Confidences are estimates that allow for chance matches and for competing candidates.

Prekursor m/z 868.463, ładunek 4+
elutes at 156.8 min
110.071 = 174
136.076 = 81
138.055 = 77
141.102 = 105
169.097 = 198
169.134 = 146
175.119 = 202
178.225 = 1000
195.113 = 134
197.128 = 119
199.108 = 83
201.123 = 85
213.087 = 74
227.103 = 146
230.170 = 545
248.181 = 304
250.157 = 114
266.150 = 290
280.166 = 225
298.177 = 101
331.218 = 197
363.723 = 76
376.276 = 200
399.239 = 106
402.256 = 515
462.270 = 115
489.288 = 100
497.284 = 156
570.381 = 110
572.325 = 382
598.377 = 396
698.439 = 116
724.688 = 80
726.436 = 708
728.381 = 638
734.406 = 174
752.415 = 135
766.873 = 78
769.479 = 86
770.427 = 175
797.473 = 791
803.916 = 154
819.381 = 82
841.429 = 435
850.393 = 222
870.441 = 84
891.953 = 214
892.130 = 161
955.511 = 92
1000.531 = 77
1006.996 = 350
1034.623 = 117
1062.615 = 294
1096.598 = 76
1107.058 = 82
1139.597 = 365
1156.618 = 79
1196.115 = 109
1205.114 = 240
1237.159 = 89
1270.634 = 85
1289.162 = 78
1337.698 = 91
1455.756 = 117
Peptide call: (+229.16)-TAPVQAPPAPVTVTETPEPAMPSGVYRPPGAR (fairly high, 90%)
Modified residues: a TMT 6/10/11-plex tag on the N-terminus; Explained intensity: 70%; From protein: Protein CDV3 (Cdv3, Q4VAA2); Location: 167-198; Neutral mass: 3469.823 Da; Residues whose order the peaks leave open: P3-V4, P8-A9, P10-V11, T12-V13, T14-E15, P17-E18, P19-M21, P22-R27, P28-A31
Explained peaks:
136.076 → immonium Y
141.102 → int(AP-CO)
169.097 → int(AP)
169.134 → int(PV-CO)
175.119 → y1
195.113 → int(PP)
197.128 → int(PV)
199.108 → int(TP)
201.123 → int(VT)
227.103 → int(PE)
230.170 → whole tag
266.150 → int(APP)
280.166 → int(PVT-H2O)
298.177 → int(PVT)
331.218 → b1
402.256 → b2
462.270 → int(PPAPV)
497.284 → y5
570.381 → a4
598.377 → b4
698.439 → a5
726.436 → b5
728.381 → y14++
769.479 → a6
797.473 → b6
841.429 → y16++
891.953 → y17++
892.130 → y26+++
955.511 → y9-NH3
1006.996 → y19++
1034.623 → a9
1062.615 → b9
1107.058 → y21++
1139.597 → y11-NH3
1156.618 → y11
1196.115 → y23-H2O++
1205.114 → y23++
1270.634 → y12-NH3
1289.162 → y25++
1337.698 → y26++
1455.756 → y14

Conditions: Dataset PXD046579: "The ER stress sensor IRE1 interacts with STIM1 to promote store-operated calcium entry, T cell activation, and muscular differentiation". The sample comes from Mus musculus. The protease used was trypsin. Acquisition details: instrument Orbitrap Fusion Lumos, fragmentation HCD.